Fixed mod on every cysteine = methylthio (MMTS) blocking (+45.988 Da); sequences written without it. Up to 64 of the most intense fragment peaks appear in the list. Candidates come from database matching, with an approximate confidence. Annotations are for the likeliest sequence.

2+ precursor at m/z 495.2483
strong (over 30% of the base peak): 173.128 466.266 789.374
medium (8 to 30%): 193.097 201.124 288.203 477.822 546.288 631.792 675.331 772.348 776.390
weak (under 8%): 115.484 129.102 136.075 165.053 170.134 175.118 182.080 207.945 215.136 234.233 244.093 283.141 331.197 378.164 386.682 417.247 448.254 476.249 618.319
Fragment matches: [(173.128, "a2"), (175.118, "y1"), (201.124, "b2"), (244.093, "internal NE"), (288.203, "y2"), (386.682, "y6-NH3 2+"), (417.247, "y3"), (546.288, "y4"), (675.331, "y5"), (772.348, "y6-NH3"), (789.374, "y6")]
Candidate: SLNEEEIR
Estimated confidence: 99%
Could also be: n/a
Modified residues: none
Molecular formula: C40H68N12O17
Theoretical neutral mass: 988.4825 Da
Matched intensity: 68%
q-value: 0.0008
Protein: Syntenin-1 (SDCBP, O00560)
Measured neutral mass: 988.482 Da
Cleavage: one end was not made by the enzyme
Order not shown by the fragments: S1-L2

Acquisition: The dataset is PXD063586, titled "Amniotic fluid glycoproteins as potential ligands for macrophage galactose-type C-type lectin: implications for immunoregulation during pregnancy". Species: Homo sapiens. Sample conditions: material: amniotic fluid. The enzyme used for digestion was trypsin. MS/MS acquired on Orbitrap Exploris 480.